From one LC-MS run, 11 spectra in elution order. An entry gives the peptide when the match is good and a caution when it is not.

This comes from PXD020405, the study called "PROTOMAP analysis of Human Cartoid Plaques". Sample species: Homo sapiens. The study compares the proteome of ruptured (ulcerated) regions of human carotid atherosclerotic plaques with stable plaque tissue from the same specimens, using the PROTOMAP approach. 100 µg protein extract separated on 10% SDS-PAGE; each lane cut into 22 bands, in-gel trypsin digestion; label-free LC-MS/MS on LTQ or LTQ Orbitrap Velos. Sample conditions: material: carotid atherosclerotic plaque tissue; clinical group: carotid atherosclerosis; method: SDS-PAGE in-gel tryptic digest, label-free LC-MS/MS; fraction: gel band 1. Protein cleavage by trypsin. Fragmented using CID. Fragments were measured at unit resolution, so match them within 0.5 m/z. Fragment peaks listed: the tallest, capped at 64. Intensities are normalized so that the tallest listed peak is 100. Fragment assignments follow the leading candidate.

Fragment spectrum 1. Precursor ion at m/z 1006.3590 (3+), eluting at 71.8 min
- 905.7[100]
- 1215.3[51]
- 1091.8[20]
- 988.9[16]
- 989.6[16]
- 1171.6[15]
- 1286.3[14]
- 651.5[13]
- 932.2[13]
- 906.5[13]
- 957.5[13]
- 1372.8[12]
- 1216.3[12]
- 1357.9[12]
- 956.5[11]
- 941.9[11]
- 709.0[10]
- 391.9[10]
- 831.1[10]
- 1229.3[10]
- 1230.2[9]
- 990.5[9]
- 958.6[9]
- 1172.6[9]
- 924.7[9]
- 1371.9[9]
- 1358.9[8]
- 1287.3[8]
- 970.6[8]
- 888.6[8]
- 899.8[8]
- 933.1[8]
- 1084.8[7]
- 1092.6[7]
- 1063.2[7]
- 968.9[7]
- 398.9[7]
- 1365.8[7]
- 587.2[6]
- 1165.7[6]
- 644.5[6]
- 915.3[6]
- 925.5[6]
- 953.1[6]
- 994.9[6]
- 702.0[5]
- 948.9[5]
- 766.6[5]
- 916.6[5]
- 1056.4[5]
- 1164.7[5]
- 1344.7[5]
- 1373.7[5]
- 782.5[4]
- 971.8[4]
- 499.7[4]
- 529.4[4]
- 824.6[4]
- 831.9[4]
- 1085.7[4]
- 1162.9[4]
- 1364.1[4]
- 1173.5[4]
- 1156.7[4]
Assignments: y18^2 = 1091.8, y19^2 = 1171.6, y21^2 = 1286.3, y10^2 = 651.5, y15^2 = 932.2, y11^2 or y17^3 = 709.0, y6^2 = 391.9, y13^2 = 831.1, y20^2 = 1229.3, y23^2 = 1371.9, y14^2 = 888.6, y12^2 = 766.6, y6 = 782.5, y8^2 = 499.7, y4 = 529.4
Likeliest peptide: C[+57.0215]NGDNDC[+57.0215]GDFSDEDDC[+57.0215]E[+14.0157]SEPRPPC[+57.0215]R
Chance of being right: 30%
Not ruled out: C[+57.0215]NGDNDC[+57.0215]GDFSDEDD[+14.0157]C[+57.0215]ESEPRPPC[+57.0215]R, probability 15%; C[+57.0215]NGDNDC[+57.0215]GDFSDEDDC[+57.0215]ESE[+14.0157]PRPPC[+57.0215]R, probability 15%; C[+57.0215]NGDNDC[+57.0215]GDFSDED[+14.0157]DC[+57.0215]ESEPRPPC[+57.0215]R, probability 15%
Positional isomers that this scan does not fully resolve.
Measured neutral mass: 3016.055 Da

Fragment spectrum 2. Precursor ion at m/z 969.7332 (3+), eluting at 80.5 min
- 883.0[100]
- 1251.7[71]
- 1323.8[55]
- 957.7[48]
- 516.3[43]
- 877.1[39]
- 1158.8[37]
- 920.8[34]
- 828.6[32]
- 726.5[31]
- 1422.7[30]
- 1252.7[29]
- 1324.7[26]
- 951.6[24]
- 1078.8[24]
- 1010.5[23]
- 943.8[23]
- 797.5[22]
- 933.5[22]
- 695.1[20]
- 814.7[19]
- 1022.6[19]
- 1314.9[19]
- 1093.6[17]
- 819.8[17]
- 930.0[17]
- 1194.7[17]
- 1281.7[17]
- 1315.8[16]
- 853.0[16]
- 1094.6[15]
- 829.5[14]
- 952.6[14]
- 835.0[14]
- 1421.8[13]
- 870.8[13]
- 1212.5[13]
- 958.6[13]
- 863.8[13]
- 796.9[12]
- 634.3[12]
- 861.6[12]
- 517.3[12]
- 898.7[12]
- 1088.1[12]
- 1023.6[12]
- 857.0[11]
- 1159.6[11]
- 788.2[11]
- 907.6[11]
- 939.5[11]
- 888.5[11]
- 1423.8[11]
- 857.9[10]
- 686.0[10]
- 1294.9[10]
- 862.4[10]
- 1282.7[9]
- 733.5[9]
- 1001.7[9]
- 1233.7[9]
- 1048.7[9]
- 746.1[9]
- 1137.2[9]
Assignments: y23^3 = 883.0, y11 = 1251.7, y23^2 = 1323.8, y19^2 = 1158.8, y24^3 = 920.8, b14^2 = 828.6, y11 iso1 = 1252.7, y18^2 or b19-H2O^2 = 1078.8, y12^2 = 695.1, y8 = 1022.6, y9 = 1093.6, y16^2 = 930.0, y10 = 1194.7, b22^2 = 1281.7, y9 iso1 = 1094.6, y21^3 = 835.0, y14^2 = 796.9, y5 = 634.3, y15^2 = 861.6, y8 iso1 = 1023.6, b15^2 = 857.0, b16^2 = 907.6, b8 = 888.5, y6 = 733.5, y11-H2O = 1233.7, b9 = 1048.7, b20^2 = 1137.2
Likeliest peptide: FLGSGEC[+57.0215]HC[+57.0215]HEGFHGTAC[+57.0215]EVC[+57.0215]ELGR selected as M+1
Chance of being right: 99%
Elemental formula: C119H176N38O40S4
Theoretical neutral mass: 2905.1789 Da
Bond coverage: 16 of 24
Species: Homo sapiens
Measured neutral mass: 2906.178 Da (M+1 peak)

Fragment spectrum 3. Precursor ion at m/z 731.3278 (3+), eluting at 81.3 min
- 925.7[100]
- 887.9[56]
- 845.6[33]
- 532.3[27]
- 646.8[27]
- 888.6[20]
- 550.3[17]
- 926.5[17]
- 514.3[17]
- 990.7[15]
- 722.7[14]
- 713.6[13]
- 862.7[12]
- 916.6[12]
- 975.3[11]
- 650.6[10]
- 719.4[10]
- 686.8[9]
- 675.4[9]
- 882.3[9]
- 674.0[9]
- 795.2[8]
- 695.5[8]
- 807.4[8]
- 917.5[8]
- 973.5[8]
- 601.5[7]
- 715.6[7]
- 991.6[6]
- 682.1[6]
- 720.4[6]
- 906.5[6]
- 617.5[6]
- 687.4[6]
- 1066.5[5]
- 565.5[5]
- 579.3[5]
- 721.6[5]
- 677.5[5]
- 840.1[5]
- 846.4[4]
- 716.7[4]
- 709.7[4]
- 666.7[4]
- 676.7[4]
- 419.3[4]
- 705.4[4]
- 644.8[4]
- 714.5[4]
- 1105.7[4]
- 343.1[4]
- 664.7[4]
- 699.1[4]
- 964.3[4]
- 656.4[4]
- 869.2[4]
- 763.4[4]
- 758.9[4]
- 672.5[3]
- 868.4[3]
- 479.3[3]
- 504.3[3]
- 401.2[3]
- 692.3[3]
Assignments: y15^2 = 925.7, b16^2 = 887.9, y14^2 = 845.6, b10^2 = 532.3, y15-H2O^2 = 916.6, y16^2 = 975.3, y16^3 or b12-NH3^2 = 650.6, y11^2 = 686.8, y17^3 = 674.0, y13^2 = 795.2, b15^2 = 807.4, y8 = 973.5, y9^2 = 565.5, y4 = 579.3, y3 = 419.3, b4 = 343.1, y6 = 763.4, y3-H2O = 401.2
Likeliest peptide: GDAVC[+57.0215]TESGWRPLPSC[+57.0215]E[+14.0157]EK
Chance of being right: 45%
Not ruled out: GDAVC[+57.0215]TESGWRPLPSC[+57.0215]EE[+14.0157]K, probability 45%
Positional isomers that this scan does not fully resolve.
Species: Homo sapiens
Measured neutral mass: 2190.962 Da

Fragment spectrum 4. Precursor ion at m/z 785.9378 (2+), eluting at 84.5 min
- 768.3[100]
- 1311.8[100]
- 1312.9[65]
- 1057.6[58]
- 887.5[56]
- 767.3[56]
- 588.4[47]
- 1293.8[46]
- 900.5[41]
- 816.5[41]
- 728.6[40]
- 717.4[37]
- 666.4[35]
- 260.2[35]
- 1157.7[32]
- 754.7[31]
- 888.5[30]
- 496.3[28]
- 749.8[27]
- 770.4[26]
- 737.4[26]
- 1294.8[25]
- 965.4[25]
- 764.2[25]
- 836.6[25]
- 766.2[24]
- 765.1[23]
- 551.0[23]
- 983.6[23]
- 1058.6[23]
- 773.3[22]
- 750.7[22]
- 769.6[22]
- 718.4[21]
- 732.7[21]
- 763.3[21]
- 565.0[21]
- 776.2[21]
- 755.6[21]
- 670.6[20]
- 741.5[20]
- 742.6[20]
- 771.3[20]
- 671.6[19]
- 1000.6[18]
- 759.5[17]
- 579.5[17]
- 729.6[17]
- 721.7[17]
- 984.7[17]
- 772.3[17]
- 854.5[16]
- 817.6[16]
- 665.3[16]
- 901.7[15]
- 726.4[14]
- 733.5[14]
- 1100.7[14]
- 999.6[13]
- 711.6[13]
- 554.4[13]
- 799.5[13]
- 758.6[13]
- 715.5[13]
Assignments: b12 = 1311.8, b12 iso1 = 1312.9, b12-H2O = 1293.8, y8 = 900.5, y6 = 728.6, y2 = 260.2, b12-H2O iso1 = 1294.8, y10^2 = 551.0, y6 iso1 = 729.6, y13^2 = 721.7, y12^2 = 665.3, y8 iso1 = 901.7, y10 = 1100.7, y9 = 999.6, b5-H2O = 554.4, y7 = 799.5
Likeliest peptide: ELLDTVTAPQKN[+0.9840]LK
Chance of being right: 95%
Elemental formula: C69H119N17O24
Theoretical neutral mass: 1569.8614 Da
Bond coverage: 8 of 13
Species: Homo sapiens
Measured neutral mass: 1569.861 Da

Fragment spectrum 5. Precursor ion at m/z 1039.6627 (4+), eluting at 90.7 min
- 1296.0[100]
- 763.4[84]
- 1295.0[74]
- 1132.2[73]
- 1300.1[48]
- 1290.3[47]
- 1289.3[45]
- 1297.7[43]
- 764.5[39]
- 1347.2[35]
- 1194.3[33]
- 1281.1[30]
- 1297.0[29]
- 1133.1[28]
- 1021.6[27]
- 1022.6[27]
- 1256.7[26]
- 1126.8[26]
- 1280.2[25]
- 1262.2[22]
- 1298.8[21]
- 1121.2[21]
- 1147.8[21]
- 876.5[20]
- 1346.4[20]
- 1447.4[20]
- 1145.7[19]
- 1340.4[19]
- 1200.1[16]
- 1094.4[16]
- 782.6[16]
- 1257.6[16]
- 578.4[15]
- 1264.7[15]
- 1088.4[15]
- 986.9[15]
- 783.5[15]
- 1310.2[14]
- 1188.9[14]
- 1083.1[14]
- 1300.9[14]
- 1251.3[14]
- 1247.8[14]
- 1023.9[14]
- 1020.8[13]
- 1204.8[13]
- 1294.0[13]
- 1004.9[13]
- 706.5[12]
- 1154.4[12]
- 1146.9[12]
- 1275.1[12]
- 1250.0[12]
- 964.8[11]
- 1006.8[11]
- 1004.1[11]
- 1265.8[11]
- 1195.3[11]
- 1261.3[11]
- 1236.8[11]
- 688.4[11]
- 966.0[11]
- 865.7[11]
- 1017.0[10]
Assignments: y7 = 763.4, y23^2 = 1289.3, y7 iso1 = 764.5, y8 = 876.5, y24^2 = 1340.4, y5 = 578.4, y11 = 1264.7, y21^2 = 1204.8, y6 = 706.5, y11 iso1 = 1265.8, y22^2 or y33^3 = 1261.3, y6-H2O = 688.4
Likeliest peptide: C[+57.0215]VDGQC[+57.0215]IC[+71.0371]HEGFTGLDC[+57.0215]GQHSC[+57.0215]PSDC[+57.0215]NNLGQC[+57.0215]VSGR
Chance of being right: 30%
Measured neutral mass: 4154.622 Da

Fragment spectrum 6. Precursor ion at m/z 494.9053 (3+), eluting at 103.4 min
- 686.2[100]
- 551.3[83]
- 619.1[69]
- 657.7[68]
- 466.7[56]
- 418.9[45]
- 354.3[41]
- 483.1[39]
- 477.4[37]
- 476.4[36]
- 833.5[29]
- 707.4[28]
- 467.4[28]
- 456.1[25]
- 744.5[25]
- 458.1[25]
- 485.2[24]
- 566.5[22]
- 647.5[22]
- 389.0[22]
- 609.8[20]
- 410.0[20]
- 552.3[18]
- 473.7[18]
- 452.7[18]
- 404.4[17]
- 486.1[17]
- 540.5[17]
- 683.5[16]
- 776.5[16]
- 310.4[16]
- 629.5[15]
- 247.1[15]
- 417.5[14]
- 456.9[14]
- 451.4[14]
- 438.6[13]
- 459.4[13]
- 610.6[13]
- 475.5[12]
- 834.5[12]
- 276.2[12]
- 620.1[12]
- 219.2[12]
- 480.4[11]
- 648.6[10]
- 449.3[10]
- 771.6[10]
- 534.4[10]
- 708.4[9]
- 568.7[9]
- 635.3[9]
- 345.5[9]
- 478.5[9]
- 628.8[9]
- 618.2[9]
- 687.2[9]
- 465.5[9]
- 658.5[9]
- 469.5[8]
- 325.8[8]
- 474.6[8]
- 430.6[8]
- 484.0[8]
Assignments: y4 = 551.3, y10^2 = 619.1, b8^2 = 466.7, y7^2 = 418.9, y6^2 = 354.3, b7 = 833.5, y6 = 707.4, b5 = 647.5, b6^2 = 389.0, y4 iso1 = 552.3, y3 = 404.4, b9^2 = 540.5, b6 = 776.5, b2 = 247.1, b7^2 = 417.5, y8^2 = 475.5, b7 iso1 = 834.5, a2 = 219.2, b5 iso1 = 648.6, b4 = 534.4, y6 iso1 = 708.4, y9^2 = 568.7
Likeliest peptide: FVTWIEGVM[+15.9949]RNN[+0.9840]
Chance of being right: 45%
Not ruled out: FVTWIEGVM[+15.9949]RN[+0.9840]N, probability 45%
Positional isomers that this scan does not fully resolve.
Species: Homo sapiens
Measured neutral mass: 1481.694 Da

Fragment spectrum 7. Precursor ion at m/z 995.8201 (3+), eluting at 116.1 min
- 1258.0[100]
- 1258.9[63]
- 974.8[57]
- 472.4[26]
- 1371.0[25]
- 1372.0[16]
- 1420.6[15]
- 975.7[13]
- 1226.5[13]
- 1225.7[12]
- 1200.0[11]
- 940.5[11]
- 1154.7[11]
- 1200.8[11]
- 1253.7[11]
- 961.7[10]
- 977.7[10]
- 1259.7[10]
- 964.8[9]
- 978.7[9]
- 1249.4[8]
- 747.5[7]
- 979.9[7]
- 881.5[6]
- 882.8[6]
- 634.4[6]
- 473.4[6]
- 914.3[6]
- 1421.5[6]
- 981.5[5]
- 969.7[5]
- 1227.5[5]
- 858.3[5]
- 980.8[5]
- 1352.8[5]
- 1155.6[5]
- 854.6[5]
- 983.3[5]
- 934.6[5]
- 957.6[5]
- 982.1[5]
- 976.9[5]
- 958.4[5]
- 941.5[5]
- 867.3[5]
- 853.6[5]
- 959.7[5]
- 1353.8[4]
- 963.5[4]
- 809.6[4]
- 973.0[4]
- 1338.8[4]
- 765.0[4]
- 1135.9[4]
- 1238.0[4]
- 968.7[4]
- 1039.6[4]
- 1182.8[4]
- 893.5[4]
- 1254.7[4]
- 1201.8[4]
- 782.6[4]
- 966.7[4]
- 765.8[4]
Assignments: b22^2 = 1258.0, y4 = 472.4, b24^2 = 1371.0, b25^2 = 1420.6, b21^2 = 1200.0, y8 = 940.5, y10 = 1154.7, y11 = 1253.7, y4 iso1 = 473.4, y12 = 1352.8, y10 iso1 = 1155.6, b8 = 934.6, y8 iso1 = 941.5, y7 = 853.6, y12 iso1 = 1353.8, y9 = 1039.6, y11 iso1 = 1254.7
Likeliest peptide: DTLM[+15.9949]ISRTPEVTC[+71.0371]VVVDVSHEDPEVK
Chance of being right: 65%
Measured neutral mass: 2984.438 Da

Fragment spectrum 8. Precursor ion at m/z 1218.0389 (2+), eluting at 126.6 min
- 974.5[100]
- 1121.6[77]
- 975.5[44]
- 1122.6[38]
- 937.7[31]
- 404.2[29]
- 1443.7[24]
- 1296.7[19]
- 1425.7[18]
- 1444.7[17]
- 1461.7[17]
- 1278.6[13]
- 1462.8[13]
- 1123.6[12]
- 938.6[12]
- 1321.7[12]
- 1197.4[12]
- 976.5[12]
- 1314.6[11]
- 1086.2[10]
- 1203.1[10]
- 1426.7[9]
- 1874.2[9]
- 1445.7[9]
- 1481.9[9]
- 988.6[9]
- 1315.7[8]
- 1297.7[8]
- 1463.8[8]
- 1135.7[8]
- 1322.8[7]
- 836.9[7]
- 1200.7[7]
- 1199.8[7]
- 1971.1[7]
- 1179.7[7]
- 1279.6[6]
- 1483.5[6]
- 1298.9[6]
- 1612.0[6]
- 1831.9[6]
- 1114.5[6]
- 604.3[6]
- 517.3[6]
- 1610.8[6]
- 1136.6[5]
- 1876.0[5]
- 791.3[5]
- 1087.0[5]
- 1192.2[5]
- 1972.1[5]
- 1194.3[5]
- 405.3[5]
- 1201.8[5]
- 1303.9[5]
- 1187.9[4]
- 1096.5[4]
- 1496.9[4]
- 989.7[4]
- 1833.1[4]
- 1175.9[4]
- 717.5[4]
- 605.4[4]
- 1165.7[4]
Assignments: y8 = 974.5, y9 = 1121.6, y8 iso1 = 975.5, y9 iso1 = 1122.6, y3 = 404.2, b12-H2O = 1443.7, b11-H2O = 1296.7, b12-H2O iso1 = 1444.7, b12 = 1461.7, b12 iso1 = 1462.8, y11 = 1321.7, b10-H2O = 1197.4, b11 = 1314.6, y18^2 = 1086.2, y12 = 1481.9, b11 iso1 = 1315.7, b11-H2O iso1 = 1297.7, y11 iso1 = 1322.8, y13 iso1 = 1612.0, b15 = 1831.9, b9 = 1114.5, y5 = 604.3, y4 = 517.3, y13 = 1610.8, y3 iso1 = 405.3, b9-H2O = 1096.5, b15 iso1 = 1833.1, y6 = 717.5
Likeliest peptide: TYTVGC[+57.0215]E[+14.0157]EC[+57.0215]TVFPC[+57.0215]LSIPC[+57.0215]K
Chance of being right: 75%
Not ruled out: TYTVGC[+57.0215]EE[+14.0157]C[+57.0215]TVFPC[+57.0215]LSIPC[+57.0215]K, probability 10%
Positional isomers that this scan does not fully resolve.
Species: Homo sapiens
Measured neutral mass: 2434.063 Da

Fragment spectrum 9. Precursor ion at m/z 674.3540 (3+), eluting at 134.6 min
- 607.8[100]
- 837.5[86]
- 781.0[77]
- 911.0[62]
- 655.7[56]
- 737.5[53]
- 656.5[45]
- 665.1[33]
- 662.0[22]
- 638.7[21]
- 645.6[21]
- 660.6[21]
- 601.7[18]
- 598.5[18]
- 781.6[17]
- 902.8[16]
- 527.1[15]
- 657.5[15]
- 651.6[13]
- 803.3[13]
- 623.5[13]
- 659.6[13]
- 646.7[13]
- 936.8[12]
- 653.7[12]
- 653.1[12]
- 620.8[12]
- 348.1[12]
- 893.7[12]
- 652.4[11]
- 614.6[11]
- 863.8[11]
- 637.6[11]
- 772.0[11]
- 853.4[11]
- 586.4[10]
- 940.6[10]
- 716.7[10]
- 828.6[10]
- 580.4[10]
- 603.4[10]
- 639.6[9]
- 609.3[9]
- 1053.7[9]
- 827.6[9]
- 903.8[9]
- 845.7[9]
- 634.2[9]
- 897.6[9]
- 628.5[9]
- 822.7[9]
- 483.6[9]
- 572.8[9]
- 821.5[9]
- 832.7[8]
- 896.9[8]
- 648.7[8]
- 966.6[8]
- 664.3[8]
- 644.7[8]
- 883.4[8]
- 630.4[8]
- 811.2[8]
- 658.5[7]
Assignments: y16^3 = 607.8, y15^2 = 837.5, y14^2 = 781.0, y16^2 = 911.0, y12^2 = 655.7, y13^2 = 737.5, y11^2 = 598.5, b3 = 348.1
Likeliest peptide: SLM[+15.9949]LSYN[+0.9840]AITHLPAGIFR
Chance of being right: 85%
Elemental formula: C92H145N23O26S
Theoretical neutral mass: 2020.0452 Da
Bond coverage: 6 of 17
Species: Homo sapiens
Measured neutral mass: 2020.040 Da

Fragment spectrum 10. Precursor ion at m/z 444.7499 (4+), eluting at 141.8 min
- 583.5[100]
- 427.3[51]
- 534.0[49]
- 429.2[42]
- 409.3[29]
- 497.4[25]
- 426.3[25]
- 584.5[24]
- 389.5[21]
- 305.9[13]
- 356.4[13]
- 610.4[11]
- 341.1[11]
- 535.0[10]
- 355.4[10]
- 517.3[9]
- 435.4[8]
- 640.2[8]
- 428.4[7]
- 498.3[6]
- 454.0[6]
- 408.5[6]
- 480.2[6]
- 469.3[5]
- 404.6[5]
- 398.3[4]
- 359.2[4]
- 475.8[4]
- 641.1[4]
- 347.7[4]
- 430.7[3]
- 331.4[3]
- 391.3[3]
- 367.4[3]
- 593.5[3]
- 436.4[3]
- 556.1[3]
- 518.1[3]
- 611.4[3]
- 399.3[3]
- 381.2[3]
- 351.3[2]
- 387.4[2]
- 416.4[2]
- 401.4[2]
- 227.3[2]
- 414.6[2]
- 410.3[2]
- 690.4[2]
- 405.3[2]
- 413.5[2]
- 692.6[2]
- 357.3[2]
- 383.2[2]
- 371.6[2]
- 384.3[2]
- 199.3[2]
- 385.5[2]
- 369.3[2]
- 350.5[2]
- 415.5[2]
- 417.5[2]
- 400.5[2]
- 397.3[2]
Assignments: y10^2 = 497.4, b5 = 480.2
Likeliest peptide: APPTLLSTSSGGKSTITR selected as M+2
Chance of being right: 55%
Measured neutral mass: 1774.970 Da (M+2 peak)

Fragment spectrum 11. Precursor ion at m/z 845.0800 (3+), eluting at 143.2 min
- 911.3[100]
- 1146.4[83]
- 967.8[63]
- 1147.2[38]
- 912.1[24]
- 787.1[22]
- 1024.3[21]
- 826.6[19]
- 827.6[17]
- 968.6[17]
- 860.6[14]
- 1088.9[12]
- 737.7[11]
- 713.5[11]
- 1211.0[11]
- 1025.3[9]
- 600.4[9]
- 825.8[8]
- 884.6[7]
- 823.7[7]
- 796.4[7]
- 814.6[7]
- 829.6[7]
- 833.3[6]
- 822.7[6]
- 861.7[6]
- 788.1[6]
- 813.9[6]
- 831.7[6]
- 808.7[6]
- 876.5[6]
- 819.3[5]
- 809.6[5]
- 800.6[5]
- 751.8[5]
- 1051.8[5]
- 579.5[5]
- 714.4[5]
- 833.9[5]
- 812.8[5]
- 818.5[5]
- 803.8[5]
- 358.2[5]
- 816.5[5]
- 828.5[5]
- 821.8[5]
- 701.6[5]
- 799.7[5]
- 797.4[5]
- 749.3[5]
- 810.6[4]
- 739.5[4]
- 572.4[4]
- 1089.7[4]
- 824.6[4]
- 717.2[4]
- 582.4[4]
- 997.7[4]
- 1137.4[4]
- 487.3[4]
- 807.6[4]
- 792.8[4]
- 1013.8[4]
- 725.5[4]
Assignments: y16^2 = 911.3, y20^2 = 1146.4, y17^2 = 967.8, y14^2 = 787.1, y18^2 = 1024.3, y15^2 = 860.6, y19^2 = 1088.9, y13^2 = 737.7, b6 = 713.5, y21^2 = 1211.0, b5 = 600.4, b7 = 814.6, y5 = 579.5, b6 iso1 = 714.4, b3 = 358.2, y6 = 739.5, b5-H2O = 582.4, b4 = 487.3
Likeliest peptide: IEDELITFVC[+57.0215]E[+14.0157]TASATC[+57.0215]PVVHK
Chance of being right: 70%
Measured neutral mass: 2532.218 Da